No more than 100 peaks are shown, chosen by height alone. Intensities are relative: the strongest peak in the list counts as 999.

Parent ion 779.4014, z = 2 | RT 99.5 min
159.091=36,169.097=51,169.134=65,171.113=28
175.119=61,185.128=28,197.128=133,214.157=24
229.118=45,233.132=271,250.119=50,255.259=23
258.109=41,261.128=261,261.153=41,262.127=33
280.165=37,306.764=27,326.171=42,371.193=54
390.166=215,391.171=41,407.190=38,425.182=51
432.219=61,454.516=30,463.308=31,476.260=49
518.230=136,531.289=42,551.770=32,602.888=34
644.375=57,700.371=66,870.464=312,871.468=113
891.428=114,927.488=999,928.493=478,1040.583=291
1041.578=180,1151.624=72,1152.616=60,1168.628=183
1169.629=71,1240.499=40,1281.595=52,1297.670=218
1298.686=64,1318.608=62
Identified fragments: 175.119 -> y(1) | 432.219 -> y(3) | 531.289 -> y(4) | 644.375 -> y(5) | 870.464 -> y(7) | 927.488 -> y(8) | 1040.583 -> y(9) | 1168.628 -> y(10) | 1297.670 -> y(11) | 261.128 -> b(2) | 390.166 -> b(3) | 518.230 -> b(4) | 1151.624 -> y(10)-NH3 | 197.128 -> b(2)-CH4SO | 326.171 -> b(3)-CH4SO | 233.132 -> a(2) | 171.113 -> internal LG | 258.109 -> internal EQ | 371.193 -> internal LEQ | 391.171 -> b(3) 13C | 871.468 -> y(7) 13C | 928.493 -> y(8) 13C | 1041.578 -> y(9) 13C | 1169.629 -> y(10) 13C
Best hit: M(ox)LEQLGPELVQER [50%] / M(ox)IEQLGPELVQER [50%]
Observed mass: 1556.788 Da

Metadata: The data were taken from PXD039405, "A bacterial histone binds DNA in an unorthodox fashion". Recorded for this sample: organism: Bdellovibrio bacteriovorus; material: cells; extract: whole cell extract; method: Q Exactive, HCD, 120 min gradient. Protein cleavage by trypsin. Method used for fragmentation: HCD.